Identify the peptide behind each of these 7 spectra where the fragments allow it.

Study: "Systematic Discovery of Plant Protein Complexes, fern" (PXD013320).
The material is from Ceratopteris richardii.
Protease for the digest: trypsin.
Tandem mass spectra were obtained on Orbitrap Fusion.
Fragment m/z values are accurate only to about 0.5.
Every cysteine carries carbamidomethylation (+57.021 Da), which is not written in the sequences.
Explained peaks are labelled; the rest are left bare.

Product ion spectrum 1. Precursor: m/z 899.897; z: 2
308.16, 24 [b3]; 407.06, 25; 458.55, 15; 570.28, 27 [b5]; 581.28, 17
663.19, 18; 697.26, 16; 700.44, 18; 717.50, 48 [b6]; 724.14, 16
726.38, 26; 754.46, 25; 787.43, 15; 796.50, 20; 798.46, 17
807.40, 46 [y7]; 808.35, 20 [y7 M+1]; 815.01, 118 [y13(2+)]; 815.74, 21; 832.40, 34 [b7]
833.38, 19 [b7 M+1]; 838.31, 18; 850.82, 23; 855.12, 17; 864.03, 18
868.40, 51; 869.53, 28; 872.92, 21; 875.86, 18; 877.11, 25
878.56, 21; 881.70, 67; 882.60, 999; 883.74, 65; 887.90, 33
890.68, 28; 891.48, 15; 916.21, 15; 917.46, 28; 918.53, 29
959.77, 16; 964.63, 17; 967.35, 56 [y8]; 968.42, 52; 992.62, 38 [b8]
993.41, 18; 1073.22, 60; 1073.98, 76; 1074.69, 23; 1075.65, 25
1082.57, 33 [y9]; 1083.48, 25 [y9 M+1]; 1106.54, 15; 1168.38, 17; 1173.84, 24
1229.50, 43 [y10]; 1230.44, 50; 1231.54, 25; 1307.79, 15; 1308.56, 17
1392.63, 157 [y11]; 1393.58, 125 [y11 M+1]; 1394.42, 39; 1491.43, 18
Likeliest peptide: VAHVYFDCPW(+31.99)SGSNK (85%); else other (15%)
Molecular formula: C80H111N21O25S
Theoretical neutral mass: 1797.7781 Da
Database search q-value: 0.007

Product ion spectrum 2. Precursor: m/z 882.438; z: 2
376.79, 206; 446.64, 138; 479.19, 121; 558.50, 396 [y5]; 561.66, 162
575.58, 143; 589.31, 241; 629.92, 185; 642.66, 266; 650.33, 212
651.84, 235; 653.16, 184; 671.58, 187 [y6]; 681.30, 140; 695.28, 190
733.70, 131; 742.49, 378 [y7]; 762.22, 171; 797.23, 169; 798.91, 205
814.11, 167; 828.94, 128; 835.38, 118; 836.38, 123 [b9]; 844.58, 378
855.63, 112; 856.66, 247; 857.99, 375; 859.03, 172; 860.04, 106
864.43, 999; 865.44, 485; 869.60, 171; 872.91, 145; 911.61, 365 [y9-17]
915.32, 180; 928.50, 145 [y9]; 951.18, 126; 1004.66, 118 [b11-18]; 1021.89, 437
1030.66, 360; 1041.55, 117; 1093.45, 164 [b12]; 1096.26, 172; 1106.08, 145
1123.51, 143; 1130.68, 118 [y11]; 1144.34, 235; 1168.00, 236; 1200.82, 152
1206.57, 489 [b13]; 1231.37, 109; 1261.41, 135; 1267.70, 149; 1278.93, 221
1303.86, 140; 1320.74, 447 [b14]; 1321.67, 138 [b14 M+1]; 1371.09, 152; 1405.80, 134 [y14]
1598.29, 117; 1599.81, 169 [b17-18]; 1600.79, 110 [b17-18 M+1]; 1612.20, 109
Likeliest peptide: AADTSSTTTDAAINPSIK (99%)
Molecular formula: C72H122N20O31
Theoretical neutral mass: 1762.8585 Da
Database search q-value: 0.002

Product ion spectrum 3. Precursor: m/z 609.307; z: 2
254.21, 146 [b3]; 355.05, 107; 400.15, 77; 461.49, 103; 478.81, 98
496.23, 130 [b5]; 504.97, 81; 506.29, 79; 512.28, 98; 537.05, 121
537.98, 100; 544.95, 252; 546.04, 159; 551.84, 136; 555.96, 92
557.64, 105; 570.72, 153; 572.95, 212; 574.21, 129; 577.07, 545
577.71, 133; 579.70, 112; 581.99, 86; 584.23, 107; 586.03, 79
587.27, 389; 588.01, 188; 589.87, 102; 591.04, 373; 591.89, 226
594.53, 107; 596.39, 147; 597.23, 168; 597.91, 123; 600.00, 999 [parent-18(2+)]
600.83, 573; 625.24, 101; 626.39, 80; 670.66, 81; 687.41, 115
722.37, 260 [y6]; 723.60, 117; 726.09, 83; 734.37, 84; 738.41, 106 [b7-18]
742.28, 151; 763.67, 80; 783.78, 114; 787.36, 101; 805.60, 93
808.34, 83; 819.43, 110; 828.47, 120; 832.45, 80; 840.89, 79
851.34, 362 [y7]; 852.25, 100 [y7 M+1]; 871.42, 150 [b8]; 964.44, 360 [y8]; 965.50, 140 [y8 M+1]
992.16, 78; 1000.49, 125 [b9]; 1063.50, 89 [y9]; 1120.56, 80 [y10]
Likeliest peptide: PGVLELM(+15.99)DEAK (99%)
Molecular formula: C52H88N12O19S
Theoretical neutral mass: 1216.6009 Da
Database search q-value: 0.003

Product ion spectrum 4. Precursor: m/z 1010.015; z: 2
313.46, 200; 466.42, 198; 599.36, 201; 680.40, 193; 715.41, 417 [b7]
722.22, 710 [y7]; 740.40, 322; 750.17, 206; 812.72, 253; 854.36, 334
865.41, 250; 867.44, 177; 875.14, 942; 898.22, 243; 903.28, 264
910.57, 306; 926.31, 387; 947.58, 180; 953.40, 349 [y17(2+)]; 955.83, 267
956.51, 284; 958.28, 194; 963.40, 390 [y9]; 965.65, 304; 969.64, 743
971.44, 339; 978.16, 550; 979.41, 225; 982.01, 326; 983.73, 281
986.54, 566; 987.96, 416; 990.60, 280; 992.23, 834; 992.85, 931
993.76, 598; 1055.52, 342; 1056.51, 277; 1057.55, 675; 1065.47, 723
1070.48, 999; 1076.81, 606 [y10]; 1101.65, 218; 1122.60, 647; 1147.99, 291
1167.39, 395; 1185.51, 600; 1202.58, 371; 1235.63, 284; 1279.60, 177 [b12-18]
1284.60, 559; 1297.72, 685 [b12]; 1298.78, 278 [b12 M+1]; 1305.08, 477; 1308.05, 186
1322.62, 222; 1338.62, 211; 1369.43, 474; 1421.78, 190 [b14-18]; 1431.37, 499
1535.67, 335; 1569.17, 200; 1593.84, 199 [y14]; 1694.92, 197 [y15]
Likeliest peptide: GGPITW(+31.99)ADLIQIAAQSAM(+15.99)K (40%); else other (60%)

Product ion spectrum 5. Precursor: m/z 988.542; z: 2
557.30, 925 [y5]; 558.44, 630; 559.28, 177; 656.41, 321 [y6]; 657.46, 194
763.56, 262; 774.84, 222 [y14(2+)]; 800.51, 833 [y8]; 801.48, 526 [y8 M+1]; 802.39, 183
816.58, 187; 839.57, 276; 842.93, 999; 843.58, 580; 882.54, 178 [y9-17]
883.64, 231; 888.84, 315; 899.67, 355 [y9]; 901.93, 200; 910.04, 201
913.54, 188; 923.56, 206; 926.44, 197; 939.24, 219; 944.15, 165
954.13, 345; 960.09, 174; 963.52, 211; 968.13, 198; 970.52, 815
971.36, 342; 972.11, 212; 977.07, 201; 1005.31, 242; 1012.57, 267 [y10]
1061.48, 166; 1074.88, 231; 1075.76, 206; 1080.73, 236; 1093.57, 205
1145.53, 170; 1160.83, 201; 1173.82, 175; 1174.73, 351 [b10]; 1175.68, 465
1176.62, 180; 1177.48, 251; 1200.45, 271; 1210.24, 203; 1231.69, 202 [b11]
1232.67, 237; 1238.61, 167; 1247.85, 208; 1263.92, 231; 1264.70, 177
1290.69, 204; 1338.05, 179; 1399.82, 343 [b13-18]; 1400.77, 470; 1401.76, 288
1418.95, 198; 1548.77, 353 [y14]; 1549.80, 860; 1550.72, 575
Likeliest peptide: IIAQPYEFIVGSVPGVER via the M+2 peak (85%); else other (15%)
Molecular formula: C92H144N22O26
Theoretical neutral mass: 1973.0622 Da

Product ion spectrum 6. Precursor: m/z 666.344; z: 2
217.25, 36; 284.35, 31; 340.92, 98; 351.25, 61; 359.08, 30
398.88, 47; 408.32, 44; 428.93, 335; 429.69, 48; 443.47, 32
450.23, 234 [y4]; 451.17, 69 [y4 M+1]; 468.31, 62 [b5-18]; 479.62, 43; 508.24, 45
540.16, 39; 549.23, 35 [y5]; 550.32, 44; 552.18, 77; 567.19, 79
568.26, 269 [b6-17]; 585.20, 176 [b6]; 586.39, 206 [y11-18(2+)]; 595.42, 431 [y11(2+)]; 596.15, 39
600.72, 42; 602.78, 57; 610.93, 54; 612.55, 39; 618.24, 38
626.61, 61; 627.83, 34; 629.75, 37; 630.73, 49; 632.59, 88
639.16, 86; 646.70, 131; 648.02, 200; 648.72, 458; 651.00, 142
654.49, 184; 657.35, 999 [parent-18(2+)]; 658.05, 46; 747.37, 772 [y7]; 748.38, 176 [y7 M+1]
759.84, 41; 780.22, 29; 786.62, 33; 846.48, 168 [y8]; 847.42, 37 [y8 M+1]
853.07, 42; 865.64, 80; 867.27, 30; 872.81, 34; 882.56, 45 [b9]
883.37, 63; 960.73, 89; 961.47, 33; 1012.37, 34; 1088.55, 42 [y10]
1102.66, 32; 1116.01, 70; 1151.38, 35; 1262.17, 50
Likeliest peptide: AATQNVPTVSDTK (99%)
Molecular formula: C55H94N16O22
Theoretical neutral mass: 1330.6729 Da
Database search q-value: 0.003

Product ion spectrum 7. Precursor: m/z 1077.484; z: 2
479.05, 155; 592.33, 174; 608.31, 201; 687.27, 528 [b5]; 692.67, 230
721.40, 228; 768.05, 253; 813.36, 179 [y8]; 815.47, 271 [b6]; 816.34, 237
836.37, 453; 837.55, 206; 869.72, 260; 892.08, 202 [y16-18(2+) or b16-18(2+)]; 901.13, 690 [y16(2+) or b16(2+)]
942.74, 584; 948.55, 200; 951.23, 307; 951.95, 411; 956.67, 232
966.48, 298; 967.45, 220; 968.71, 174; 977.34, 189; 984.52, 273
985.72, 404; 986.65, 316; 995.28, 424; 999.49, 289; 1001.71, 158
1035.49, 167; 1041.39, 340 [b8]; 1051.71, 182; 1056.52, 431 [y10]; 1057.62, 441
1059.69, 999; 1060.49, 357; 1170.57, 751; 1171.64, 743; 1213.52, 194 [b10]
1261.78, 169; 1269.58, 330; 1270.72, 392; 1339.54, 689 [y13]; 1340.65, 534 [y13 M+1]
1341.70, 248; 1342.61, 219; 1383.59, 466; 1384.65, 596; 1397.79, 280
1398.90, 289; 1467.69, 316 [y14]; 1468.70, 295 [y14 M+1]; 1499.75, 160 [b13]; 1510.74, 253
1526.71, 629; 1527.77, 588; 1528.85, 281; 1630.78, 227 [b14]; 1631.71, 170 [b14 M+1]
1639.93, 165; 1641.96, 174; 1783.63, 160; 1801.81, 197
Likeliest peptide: SHEWFKPEGDQGTMGLTSF (99%)
Molecular formula: C96H136N24O31S
Theoretical neutral mass: 2152.9524 Da
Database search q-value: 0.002